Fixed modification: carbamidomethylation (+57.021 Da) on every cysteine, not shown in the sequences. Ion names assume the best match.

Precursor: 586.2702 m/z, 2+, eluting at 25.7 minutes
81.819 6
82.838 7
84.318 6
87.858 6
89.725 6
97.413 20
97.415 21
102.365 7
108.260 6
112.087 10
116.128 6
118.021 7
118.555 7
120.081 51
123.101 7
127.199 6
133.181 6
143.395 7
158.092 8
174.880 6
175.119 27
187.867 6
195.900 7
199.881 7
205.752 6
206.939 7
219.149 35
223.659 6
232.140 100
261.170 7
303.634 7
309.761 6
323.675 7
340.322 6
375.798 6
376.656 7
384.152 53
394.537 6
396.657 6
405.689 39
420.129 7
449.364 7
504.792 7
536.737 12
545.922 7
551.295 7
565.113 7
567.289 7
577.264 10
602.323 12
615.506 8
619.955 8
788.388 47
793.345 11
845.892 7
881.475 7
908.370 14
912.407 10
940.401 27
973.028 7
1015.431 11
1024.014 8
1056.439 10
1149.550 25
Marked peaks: y1 = 175.119, y2 = 232.140, y5 = 602.323, y7 = 788.388, y9 2+ = 536.737, b3 = 384.152, b8 = 940.401, y1-NH3 = 158.092, y8-NH3 = 908.370, b7-H2O = 793.345, a2 = 219.149, a8 = 912.407, parent-H2O 2+ = 577.264, imm(R-NH3) = 112.087, imm(F) = 120.081
Peptide: VFDGELQEGR with a sodium ion in place of a proton (+21.982 Da) (unlocalised) (confidence 0.90)
From protein: Glycinin G1 (GY1, P04776)
Protein's organism: Glycine max
Precursor neutral mass: 1170.526 Da

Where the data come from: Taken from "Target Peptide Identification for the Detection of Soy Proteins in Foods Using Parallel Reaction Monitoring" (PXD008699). The sample comes from Glycine max. Experimental condition: material: seed (soy ingredient); extract: Tris-HCl urea DTT PVPP buffer, tryptic digest. Peptides were produced with trypsin as the protease. For these measurements the instrument was Q Exactive and fragmentation was done by HCD.